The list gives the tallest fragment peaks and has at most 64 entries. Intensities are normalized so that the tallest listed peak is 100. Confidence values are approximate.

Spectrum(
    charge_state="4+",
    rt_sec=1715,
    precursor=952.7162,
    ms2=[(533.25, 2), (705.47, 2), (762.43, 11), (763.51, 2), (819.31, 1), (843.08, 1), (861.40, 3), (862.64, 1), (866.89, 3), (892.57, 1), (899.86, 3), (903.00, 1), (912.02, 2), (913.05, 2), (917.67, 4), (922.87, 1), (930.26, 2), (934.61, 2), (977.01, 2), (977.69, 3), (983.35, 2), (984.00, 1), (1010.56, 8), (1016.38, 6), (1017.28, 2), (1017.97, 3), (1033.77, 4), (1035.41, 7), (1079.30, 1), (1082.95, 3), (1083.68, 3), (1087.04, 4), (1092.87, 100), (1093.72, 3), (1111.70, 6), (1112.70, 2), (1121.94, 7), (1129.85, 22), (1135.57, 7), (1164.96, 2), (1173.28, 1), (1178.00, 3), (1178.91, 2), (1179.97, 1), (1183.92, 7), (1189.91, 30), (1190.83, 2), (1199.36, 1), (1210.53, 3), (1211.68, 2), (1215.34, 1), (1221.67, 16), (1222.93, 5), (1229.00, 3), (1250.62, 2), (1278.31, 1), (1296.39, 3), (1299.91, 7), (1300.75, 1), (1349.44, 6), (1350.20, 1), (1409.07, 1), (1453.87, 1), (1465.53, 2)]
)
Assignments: none made
Likeliest peptide: unidentified

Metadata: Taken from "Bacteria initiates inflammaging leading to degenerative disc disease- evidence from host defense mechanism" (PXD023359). The sample originates from Homo sapiens. Conditions of this sample: clinical group: degenerated disc. Proteins were proteolysed with trypsin. The mass spectrometer used was LTQ Orbitrap Velos, with CID as the fragmentation method. MS2 resolution: low (0.5 m/z tolerance).